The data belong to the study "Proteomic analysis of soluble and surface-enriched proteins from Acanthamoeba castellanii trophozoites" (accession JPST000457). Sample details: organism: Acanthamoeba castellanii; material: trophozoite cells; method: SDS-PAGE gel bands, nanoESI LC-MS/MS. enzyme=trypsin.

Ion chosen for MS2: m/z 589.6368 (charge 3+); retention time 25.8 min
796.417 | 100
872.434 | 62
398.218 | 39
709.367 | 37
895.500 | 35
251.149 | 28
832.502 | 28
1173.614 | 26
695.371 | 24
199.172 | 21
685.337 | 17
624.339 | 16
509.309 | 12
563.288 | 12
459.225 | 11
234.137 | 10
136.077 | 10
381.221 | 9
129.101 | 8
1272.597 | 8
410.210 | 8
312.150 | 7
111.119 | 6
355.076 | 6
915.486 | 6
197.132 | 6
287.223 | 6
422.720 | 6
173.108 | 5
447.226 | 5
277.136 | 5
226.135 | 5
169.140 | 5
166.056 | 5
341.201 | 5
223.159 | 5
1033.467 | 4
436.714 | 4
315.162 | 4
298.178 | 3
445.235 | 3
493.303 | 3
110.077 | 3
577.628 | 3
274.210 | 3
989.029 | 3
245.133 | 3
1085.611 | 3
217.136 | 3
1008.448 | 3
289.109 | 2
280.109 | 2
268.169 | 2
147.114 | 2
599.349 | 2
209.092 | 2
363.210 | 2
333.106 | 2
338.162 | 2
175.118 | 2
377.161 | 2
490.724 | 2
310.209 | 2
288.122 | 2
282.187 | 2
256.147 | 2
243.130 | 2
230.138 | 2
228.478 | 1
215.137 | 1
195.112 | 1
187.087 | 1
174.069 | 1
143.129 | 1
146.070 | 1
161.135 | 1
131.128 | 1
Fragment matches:
796.417,y7
872.434,b7
398.218,b3
709.367,b6
895.500,y8
251.149,b2
1173.614,y10
695.371,y6
685.337,y12²⁺
624.339,y5
509.309,y4
563.288,b10-H2O²⁺
459.225,internal-FPVD
234.137,y2
136.077,Y immonium
381.221,y3
129.101,y1-H2O
1272.597,y11
312.150,internal-PVD
197.132,internal-PV
223.159,a2
436.714,b7²⁺
315.162,internal-ADK
245.133,internal-FP
217.136,internal-FP-CO
147.114,y1
363.210,y3-H2O
288.122,internal-TAD
Best hit: LHFPVDYVTADKFSK (confidence 99%)
Monoisotopic mass: 1765.9039 Da | Explained intensity: 72% | Bond coverage: 13 of 14